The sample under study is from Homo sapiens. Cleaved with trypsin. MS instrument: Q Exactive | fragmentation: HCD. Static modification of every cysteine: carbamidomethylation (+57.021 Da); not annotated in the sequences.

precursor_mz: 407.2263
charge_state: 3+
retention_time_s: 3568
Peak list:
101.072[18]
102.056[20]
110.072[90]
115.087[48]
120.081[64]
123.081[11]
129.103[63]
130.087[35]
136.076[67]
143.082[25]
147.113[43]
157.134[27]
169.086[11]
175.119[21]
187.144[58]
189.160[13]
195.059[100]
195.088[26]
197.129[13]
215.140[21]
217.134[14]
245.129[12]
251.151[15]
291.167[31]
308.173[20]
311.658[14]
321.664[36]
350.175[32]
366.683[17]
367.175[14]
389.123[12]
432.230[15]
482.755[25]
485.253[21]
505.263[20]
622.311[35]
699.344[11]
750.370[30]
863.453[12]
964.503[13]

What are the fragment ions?
ion	m/z
y(1) +R	175.119
y(3) +YF	485.253
y(4) +H	622.311
y(4)^2+	311.658
y(5) +Q	750.370
y(6) +L	863.453
y(6)^2+	432.230
y(7) +T	964.503
y(7)^2+	482.755
b(2) +AA	143.082
y(5)-NH3^2+	367.175
a(2)	115.087
internal-IT-CO	187.144
internal-IT-H2O	197.129
internal-IT	215.140
Q immonium	101.072
H immonium	110.072
F immonium	120.081
Y immonium	136.076

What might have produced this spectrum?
{"AAITLQHYFR": "99%"}

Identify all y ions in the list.
y1, y3, y4, y5, y6 and y7.

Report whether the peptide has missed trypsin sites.
Zero missed sites.

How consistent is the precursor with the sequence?
That is an error of +5.0 ppm, since the calculated m/z is 407.2243.